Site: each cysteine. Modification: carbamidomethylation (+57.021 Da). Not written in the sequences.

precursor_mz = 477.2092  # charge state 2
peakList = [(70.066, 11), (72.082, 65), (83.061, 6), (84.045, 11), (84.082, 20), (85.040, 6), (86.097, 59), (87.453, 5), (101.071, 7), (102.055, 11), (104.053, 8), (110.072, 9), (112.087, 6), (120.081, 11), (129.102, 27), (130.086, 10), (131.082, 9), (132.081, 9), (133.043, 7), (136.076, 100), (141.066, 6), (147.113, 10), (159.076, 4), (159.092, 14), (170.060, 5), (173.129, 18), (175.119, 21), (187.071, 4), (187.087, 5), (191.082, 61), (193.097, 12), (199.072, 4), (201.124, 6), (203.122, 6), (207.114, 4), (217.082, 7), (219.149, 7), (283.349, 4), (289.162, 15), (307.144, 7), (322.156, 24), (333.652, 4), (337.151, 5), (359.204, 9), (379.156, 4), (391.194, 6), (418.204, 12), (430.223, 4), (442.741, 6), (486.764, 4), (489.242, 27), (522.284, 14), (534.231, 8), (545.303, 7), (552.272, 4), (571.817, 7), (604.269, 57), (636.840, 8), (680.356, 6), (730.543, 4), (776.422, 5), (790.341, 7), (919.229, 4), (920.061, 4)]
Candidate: YWDAENR
Match confidence: 99%
Other contenders: none
Elemental formula: C42H56N12O14 | Calculated monoisotopic mass: 952.4039 Da | Precursor error: -0.0 ppm | Backbone bonds with an ion: 6 of 6 | Protein's organism: Dicentrarchus labrax | Measured neutral mass: 952.404 Da
Matched peaks: y1 = 175.119, y2 = 289.162, y3 = 418.204, y4 = 489.242, y5 = 604.269, y6 = 790.341, a2 = 322.156, Imm-E-H2O = 84.045, Imm-E = 102.055, Imm-R-NH3 = 112.087, Imm-Y = 136.076, Imm-W = 159.092

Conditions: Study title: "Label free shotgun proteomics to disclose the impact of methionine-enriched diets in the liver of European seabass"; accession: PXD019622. Sampled organism(s): Dicentrarchus labrax. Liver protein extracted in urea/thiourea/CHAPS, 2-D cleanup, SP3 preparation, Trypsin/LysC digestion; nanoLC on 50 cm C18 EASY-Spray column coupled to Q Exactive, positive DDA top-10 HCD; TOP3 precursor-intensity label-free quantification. Experimental condition: material: liver; time: 85 days of feeding. enzyme=trypsin. The peptides were measured on Q Exactive.